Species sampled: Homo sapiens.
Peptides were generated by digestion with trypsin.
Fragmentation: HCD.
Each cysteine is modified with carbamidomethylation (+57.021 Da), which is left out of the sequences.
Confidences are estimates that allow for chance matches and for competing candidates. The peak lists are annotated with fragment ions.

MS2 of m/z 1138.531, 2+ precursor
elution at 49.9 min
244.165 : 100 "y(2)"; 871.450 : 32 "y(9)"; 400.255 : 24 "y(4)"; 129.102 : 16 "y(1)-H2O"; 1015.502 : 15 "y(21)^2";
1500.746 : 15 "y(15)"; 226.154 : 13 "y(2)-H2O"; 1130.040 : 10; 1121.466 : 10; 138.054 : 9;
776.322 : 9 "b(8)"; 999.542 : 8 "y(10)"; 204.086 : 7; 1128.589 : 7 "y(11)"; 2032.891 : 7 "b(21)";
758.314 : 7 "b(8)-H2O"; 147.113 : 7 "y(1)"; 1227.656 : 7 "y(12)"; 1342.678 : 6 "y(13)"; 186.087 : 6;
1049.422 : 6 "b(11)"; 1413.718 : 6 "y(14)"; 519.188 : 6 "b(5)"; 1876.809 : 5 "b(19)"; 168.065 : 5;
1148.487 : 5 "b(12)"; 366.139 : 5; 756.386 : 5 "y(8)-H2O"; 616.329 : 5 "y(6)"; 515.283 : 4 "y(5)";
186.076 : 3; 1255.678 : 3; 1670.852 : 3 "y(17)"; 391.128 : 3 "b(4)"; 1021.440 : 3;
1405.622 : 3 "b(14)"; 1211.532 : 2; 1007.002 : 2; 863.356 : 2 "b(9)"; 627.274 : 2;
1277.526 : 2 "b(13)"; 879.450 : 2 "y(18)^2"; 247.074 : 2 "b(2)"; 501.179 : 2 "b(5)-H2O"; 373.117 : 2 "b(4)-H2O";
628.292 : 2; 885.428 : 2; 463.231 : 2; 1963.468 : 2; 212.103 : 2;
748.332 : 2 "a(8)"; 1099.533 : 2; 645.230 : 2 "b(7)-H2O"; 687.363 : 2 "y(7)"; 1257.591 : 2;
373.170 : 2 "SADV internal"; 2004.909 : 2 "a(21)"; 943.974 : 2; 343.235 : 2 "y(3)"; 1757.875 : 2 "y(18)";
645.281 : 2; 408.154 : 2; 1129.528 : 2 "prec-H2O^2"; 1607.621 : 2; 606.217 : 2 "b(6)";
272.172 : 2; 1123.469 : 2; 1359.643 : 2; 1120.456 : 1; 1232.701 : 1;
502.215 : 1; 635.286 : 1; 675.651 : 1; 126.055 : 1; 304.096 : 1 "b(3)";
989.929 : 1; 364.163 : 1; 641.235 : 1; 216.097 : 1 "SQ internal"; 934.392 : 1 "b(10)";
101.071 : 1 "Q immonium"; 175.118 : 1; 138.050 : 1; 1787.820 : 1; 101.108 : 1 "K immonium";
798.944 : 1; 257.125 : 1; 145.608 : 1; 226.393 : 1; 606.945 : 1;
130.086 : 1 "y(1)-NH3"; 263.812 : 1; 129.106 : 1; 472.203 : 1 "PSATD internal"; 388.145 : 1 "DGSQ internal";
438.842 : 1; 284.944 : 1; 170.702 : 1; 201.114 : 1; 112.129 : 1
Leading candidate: MDGSQSGISADVEKPSATDGVPK
Est. probability: 90%
Runners-up: -
PTMs: none | Molecular formula: C93H154N26O38S | Calculated monoisotopic mass: 2275.0638 Da | Explained intensity: 75% | From protein: Sal-like protein 4 (SALL4, Q9UJQ4) | Protein positions: 1016-1038 | Neutral mass: 2275.047 Da